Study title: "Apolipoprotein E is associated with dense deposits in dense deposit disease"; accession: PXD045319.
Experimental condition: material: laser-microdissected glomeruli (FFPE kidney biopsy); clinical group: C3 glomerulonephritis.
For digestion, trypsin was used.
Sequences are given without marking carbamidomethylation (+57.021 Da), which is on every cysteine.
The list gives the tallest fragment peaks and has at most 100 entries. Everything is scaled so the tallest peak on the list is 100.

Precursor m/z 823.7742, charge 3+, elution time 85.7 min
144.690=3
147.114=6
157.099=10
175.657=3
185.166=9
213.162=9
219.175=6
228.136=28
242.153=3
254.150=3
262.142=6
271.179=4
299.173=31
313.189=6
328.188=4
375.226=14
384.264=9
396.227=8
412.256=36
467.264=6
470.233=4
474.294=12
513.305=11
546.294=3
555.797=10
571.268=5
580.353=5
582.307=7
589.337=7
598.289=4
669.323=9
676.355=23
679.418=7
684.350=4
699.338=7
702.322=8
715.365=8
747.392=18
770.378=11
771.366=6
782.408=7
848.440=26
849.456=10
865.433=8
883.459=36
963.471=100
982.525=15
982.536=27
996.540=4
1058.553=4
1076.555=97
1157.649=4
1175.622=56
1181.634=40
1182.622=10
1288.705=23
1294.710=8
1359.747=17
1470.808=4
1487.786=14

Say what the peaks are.
y1+ +K 147.11; y2+ +D 262.14; y3+ +L 375.23; y4+ +V 474.29; y6+ +SD 676.36; y7+ +A 747.39; y8+ +T 848.44; y9+ +D 963.47; y10+ +L 1076.56; y11+ +V 1175.62; y12+ +I 1288.71; y13+ +A 1359.75; b2+ +GV 157.10; b3+ +A 228.14; b4+ +A 299.17; b5+ +L 412.26; b6+ +T 513.31; b8+ +SD 715.37; b10+ +PA 883.46; b11+ +V 982.53; b13+ +QA 1181.63; b14+ +I 1294.71; y10-H2O+ 1058.55; a4+ 271.18; a5+ 384.26; internal IV-CO 185.17; internal IV 213.16; internal VAA 242.15; internal QAI 313.19; internal VLD 328.19; internal PAVQ 396.23; internal PAVQA 467.26; internal PAVQAI 580.35

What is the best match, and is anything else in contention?
GVAALTSDPAVQAIVLDTASDVLDK
Match confidence: 99%